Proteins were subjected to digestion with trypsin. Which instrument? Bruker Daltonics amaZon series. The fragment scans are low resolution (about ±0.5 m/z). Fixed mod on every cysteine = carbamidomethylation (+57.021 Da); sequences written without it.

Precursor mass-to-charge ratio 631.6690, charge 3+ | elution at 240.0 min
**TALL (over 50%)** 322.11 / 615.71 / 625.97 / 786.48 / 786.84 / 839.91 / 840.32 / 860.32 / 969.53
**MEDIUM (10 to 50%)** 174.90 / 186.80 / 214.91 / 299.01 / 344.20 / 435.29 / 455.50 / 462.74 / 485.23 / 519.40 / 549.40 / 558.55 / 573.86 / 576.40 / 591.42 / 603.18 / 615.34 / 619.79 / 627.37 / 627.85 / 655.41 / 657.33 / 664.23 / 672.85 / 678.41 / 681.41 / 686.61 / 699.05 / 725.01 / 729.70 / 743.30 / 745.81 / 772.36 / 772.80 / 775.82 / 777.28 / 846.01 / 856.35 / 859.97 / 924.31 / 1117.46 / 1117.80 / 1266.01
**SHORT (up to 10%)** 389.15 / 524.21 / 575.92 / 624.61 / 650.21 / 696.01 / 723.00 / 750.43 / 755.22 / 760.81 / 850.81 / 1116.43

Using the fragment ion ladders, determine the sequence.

Neutral precursor mass: 1891.985 Da, from m/z 631.6690 at charge 3+.

Stepping through the y ions from the C-terminus, beginning from water plus a proton (19.018):
y1 174.90: +155.88 = R
y2 322.11: +147.21 = F
y3 435.29: +113.18 = L/I
y4 549.40: +114.11 = N
y5 664.23: +114.83 = D
y6 777.28: +113.05 = L/I
y7 924.31: +147.03 = F
Interval from the last y ion to the full peptide (MH+): 968.68 = an unresolved gap

b series, read from the N-terminus, beginning at a proton (1.007):
b2 214.91: +213.90 = a gap that could be D + V, or L/I + T
b3 344.20: +129.29 = E
b? 743.30: +399.10 = an unresolved gap
b? 856.35: +113.05 = L/I
b? 969.53: +113.18 = L/I
b? 1116.43: +146.90 = F

These singly charged ions give only part of the sequence: (213.90 Da)E(399.10 Da)LLFLDNLFR. Any L could be I.

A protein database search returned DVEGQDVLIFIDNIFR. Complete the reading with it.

DV weighs 214.095, for the gap of 213.90.
GQDV weighs 399.175, for the gap of 399.10.
Its calculated mass is 1891.968 Da, and the precursor gives 1891.985.

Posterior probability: 99%
Peak assignments: [(174.90, "y1"), (214.91, "b2"), (322.11, "y2"), (344.20, "b3"), (389.15, "y6^2+"), (435.29, "y3"), (462.74, "y7^2+"), (485.23, "b9^2+"), (519.40, "y8^2+"), (549.40, "y4"), (558.55, "b10^2+"), (575.92, "y9^2+"), (615.71, "b11^2+"), (664.23, "y5"), (672.85, "b12^2+"), (729.70, "b13^2+"), (743.30, "b7"), (775.82, "y13^2+"), (777.28, "y6"), (786.48, "b14^2+"), (840.32, "y14^2+"), (856.35, "b8"), (860.32, "b15^2+"), (924.31, "y7"), (969.53, "b9"), (1116.43, "b10")]